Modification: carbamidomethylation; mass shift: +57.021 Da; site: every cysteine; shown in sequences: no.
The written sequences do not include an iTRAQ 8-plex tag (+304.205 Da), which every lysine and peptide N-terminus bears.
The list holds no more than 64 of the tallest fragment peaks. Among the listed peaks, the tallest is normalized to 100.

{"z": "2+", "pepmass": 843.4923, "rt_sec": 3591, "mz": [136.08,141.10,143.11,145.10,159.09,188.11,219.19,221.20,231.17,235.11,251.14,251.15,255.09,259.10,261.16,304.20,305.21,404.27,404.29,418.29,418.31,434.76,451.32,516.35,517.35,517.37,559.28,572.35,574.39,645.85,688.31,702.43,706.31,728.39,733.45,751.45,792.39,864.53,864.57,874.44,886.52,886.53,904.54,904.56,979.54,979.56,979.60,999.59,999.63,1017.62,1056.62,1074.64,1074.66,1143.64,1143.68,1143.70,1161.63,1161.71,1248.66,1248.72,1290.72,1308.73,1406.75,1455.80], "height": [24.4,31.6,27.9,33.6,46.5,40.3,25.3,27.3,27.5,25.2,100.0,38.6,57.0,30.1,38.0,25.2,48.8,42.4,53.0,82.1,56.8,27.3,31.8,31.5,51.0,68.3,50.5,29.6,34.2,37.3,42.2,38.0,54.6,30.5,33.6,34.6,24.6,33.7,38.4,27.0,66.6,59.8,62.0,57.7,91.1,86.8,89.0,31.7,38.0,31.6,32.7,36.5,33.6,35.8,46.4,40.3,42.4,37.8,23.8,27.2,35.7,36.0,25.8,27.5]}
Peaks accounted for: [(517.37, "b2"), (904.54, "b6"), (886.53, "b6-H2O"), (404.29, "b1"), (305.21, "tag ion"), (1143.68, "b9-H2O"), (999.63, "b7-H2O"), (1074.64, "b8"), (1308.73, "b10"), (1290.72, "b10-H2O"), (574.39, "b3"), (1056.62, "b8-H2O"), (1017.62, "b7"), (231.17, "y2"), (1455.80, "b11")]
Hits:
- VLGQTTIGSFFLV | near certain
Modifications: only the fixed ones | Formula: C73[13C]7H128N17[15N]O21 | Precursor mass error: -0.4 ppm | Bond coverage: 8 of 12 | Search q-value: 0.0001 | Protein: E3 ubiquitin-protein ligase (Ahy_A04g019817, A0A445DGL9) | Location: 2042-2054 | Species: Arachis hypogaea | Precursor neutral mass: 1684.970 Da | Residues whose order the peaks leave open: Q4-T6, S9-F10, L12-V13

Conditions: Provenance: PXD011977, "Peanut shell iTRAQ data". Sample from Arachis hypogaea. iTRAQ-labelled peptides pooled, fractionated by high-pH (pH 9.8) reversed-phase HPLC on a Prominence system, fractions analysed on a TripleTOF 5600. Sample details: run type: fraction series; material: shell; extract: high-pH reversed-phase peptide fraction; itraq channels: mixed treatment conditions. The protease used was trypsin. MS/MS acquired on TripleTOF 5600.